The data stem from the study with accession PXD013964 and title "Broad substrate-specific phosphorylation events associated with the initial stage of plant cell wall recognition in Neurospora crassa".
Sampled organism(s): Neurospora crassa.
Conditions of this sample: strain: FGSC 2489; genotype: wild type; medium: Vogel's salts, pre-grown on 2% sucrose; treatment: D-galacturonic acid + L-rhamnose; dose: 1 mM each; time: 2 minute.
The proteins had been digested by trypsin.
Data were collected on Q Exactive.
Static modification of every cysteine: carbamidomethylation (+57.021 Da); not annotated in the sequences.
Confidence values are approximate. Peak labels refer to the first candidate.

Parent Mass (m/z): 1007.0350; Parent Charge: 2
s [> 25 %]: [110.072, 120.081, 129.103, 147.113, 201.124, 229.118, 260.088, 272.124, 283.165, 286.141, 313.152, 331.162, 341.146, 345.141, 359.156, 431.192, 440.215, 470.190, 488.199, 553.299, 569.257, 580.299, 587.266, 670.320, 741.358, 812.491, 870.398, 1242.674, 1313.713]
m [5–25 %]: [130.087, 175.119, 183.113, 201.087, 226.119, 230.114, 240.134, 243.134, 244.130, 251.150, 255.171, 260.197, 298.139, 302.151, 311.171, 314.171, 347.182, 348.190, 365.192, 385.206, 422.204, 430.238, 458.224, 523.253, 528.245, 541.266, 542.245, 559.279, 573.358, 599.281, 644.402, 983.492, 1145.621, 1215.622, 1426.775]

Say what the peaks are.
F immonium 120.081 | y1-H2O+ 129.103 | y1-NH3+ 130.087 | y1+ 147.113 | a2+ 201.124 | int(APG) 226.119 | b2+ 229.118 | int(PAA) 240.134 | int(SDG) 260.088 | y2+ 260.197 | int(DGV) 272.124 | b3-H2O+ 298.139 | int(PGF) 302.151 | int(PAAA) 311.171 | int(AEI) 314.171 | int(VSDG) 359.156 | int(DGVI) 385.206 | int(PGFE) 431.192 | int(PAAAE) 440.215 | b5-H2O+ 470.190 | b5+ 488.199 | int(PGFEP) 528.245 | int(PAAAEI) 553.299 | b6-H2O+ 569.257 | y5+ 573.358 | b6+ 587.266 | int(PGFEPA) 599.281 | y6+ 644.402 | y8+ 812.491 | y11+ 1145.621 | y12+ 1242.674 | y13+ 1313.713

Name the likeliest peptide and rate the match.
EVSDGVIAPGFEPAAAEILK
Estimated probability: 0.99

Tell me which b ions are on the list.
b2, b5 and b6.

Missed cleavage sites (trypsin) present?
The peptide contains none.

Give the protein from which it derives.
Bifunctional purine biosynthesis protein (ad-5, Q7SDI1), residues 336 to 355.